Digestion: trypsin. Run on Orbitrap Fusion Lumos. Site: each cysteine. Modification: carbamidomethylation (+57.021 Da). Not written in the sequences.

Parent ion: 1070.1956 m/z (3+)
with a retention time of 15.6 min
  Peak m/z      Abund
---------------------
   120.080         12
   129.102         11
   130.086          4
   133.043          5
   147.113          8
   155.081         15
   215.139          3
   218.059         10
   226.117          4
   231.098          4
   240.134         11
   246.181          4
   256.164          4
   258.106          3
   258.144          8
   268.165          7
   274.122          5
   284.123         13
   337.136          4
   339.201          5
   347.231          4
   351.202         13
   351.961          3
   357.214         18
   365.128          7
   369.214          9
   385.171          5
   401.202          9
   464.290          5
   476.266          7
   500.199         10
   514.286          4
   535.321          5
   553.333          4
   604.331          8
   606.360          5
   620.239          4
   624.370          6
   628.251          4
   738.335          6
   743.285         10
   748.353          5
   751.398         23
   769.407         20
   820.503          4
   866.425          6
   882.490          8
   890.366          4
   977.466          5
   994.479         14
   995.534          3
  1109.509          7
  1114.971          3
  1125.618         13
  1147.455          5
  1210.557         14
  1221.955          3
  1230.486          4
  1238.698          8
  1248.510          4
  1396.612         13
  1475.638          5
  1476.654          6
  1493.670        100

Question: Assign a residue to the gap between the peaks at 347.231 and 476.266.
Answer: Observed 129.035, residue mass 129.043, matched to glutamate (E).

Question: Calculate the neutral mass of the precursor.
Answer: The calculation (m/z − 1.00728) × 3 returns 3207.565 Da.

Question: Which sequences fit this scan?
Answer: EKVPGITIATDIICGFPGETDQDFQETVK
Conf.: high, 99%

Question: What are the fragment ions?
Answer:
imm F 120.080
y1-H2O+ 129.102
y1-NH3+ 130.086
imm C(cam) 133.043
y1+ 147.113
int. PG 155.081
int. IT 215.139
int. CG 218.059
int. ET 231.098
b2-H2O+ 240.134
y2+ 246.181
int. QE 258.106
b2+ 258.144
int. PGI 268.165
int. IC 274.122
int. PGE 284.123
b3-H2O+ 339.201
y3+ 347.231
b3+ 357.214
int. CGF 365.128
int. PGIT 369.214
int. PGET 385.171
int. IATD 401.202
y4+ 476.266
int. PGETD 500.199
int. PGITIA 553.333
y5+ 604.331
b6-H2O+ 606.360
b6+ 624.370
y13-H2O++ 738.335
y6+ 751.398
b8-H2O+ 820.503
y7+ 866.425
y8-NH3+ 977.466
y8+ 994.479
y9+ 1109.509
b11+ 1125.618
y10+ 1210.557
b12+ 1238.698
y12+ 1396.612
y13-NH3+ 1476.654
y13+ 1493.670

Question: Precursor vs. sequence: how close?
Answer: The calculated m/z comes out at 1070.1955, for an error of +0.1 ppm.

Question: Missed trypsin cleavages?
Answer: Count: 1. Location: after K2.

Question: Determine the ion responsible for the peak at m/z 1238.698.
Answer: That's b12+ at m/z 1238.698, in other words the first 12 residues (EKVPGITIATDI), charge 1+.

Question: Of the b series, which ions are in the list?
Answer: b2, b3, b6, b11 and b12.